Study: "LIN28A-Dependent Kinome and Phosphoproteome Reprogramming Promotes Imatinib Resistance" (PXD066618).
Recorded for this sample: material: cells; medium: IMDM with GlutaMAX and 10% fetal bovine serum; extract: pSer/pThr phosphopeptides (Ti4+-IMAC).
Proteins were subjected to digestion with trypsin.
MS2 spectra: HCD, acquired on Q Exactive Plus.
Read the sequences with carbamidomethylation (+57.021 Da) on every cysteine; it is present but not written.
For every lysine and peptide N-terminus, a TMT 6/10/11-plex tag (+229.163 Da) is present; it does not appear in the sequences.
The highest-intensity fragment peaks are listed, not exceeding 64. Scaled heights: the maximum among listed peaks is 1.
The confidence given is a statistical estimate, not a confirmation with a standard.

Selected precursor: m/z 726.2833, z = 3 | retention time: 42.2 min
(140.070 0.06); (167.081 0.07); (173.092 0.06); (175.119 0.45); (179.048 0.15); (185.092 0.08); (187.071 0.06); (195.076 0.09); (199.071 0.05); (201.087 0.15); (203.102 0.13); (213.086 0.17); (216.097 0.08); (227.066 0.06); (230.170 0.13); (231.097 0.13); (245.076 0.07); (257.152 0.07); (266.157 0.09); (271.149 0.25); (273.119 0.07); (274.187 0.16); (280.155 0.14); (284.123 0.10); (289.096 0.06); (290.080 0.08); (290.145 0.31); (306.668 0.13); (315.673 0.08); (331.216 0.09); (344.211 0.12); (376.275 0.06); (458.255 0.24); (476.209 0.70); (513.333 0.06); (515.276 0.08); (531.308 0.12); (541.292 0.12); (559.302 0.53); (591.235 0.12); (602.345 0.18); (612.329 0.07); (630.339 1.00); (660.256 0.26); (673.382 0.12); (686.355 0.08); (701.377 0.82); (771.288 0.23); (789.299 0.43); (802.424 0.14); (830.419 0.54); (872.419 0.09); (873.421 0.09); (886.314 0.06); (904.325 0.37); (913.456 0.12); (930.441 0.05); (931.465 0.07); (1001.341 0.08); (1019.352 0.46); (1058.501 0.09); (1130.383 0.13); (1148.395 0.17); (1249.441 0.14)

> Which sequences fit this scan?
1. NNTAAETEDDES(ph)DGEDR - 99%

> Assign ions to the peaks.
b4 = 630.339; b5 = 701.377; y4 = 476.209; b6 = 830.419; b3 = 559.302; y9-H3PO4 = 1019.352; y1 = 175.119; y7-H3PO4 = 789.299; y8-H3PO4 = 904.325; y2 = 290.145; y6-H3PO4 = 660.256; b2 = 458.255; a4 = 602.345; int ET-H2O = 213.086; y10-H3PO4 = 1148.395; int AE = 201.087; a6 = 802.424; y11-H3PO4 = 1249.441; int ET = 231.097; tag ion = 230.170; int ET-CO = 203.102; y5 = 591.235; b7-H2O = 913.456; b1 = 344.211; a3 = 531.308; b3-H2O = 541.292; a5 = 673.382; int NT = 216.097; b7 = 931.465; y2-NH3 = 273.119; int ED = 245.076; b4-H2O = 612.329; int GE = 187.071; int TA = 173.092; int ED-H2O = 227.066

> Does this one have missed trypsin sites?
None present.

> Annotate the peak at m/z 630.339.
Assignment for m/z 630.339: b4, i.e. the first 4 residues (NNTA), charge 1+.

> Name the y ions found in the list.
y1, y2, y4 and y5.